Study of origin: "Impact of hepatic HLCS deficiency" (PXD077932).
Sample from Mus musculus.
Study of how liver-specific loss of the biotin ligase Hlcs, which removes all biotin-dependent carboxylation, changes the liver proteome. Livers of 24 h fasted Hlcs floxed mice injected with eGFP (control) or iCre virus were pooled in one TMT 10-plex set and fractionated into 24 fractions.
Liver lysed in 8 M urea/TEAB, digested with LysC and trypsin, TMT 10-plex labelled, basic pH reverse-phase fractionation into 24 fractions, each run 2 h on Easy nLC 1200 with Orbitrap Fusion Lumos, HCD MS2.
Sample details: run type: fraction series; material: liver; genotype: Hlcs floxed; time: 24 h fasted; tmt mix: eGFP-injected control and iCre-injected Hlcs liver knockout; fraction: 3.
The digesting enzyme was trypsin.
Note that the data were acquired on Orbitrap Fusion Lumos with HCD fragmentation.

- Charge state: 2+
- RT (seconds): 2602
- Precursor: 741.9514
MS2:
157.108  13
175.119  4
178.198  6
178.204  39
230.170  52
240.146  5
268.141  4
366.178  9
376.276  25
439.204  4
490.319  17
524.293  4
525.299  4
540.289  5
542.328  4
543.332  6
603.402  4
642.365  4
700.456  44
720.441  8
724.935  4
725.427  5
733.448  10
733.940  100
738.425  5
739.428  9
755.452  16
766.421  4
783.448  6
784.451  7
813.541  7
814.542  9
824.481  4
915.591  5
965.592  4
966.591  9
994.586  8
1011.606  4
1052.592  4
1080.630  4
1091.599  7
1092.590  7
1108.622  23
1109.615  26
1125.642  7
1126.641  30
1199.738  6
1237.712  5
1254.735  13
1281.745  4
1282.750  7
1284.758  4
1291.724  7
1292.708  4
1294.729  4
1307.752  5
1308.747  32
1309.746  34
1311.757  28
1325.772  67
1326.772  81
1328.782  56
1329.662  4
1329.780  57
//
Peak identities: [(376.276, "y(1)"), (490.319, "y(2)"), (603.402, "y(3)"), (700.456, "y(4)"), (813.541, "y(5)"), (783.448, "b(7)"), (268.141, "b(2)-17"), (439.204, "b(4)-17"), (766.421, "b(7)-17"), (755.452, "a(7)"), (230.170, "tag ion")]
Leading candidate: RQGNLTLPLNK[TMT6plex]
Probability: 95%
Lower-ranked matches: -
Modifications: a TMT 6/10/11-plex tag on K11
Share of listed intensity explained: 18%
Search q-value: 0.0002
Measured neutral mass: 1481.888 Da
Residues whose order the peaks leave open: R1-T6